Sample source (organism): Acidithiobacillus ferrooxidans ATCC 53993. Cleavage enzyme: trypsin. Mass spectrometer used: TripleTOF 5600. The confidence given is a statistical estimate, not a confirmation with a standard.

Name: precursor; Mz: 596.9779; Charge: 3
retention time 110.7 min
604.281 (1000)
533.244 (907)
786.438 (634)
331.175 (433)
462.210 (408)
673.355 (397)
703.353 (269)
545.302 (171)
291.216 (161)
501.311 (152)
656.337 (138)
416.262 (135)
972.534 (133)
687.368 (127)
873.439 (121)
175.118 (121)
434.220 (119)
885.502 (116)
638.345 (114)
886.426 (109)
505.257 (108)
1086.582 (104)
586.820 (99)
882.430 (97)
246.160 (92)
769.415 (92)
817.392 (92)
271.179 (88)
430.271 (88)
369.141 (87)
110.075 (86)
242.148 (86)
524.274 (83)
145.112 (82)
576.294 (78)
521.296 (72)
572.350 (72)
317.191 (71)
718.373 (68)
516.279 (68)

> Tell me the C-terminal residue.
Arginine, i.e. R.

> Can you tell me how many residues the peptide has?
The peptide has 15 residues.

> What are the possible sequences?
(+144.10)-ADMAAVNSVIQEQLR
Posterior probability: 99%

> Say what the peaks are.
175.118,y1
242.148,internal IQ
271.179,y2-NH3
331.175,b2
416.262,y3
434.220,a3
462.210,b3
533.244,b4
545.302,y4
604.281,b5
656.337,y5-NH3
673.355,y5
703.353,b6
769.415,y6-NH3
786.438,y6
817.392,b7
885.502,y7
886.426,b8-H2O
972.534,y8
1086.582,y9

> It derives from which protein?
Octaprenyl diphosphate synthase (DN052_10795, A0A2W1K2D7), residues 12 to 26.

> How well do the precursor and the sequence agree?
The computed m/z is 596.9847; the error is therefore -11.3 ppm.

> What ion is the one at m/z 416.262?
m/z 416.262, ion y3, the last 3 residues (QLR), charge 1+.

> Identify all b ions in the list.
b2, b3, b4, b5, b6 and b7.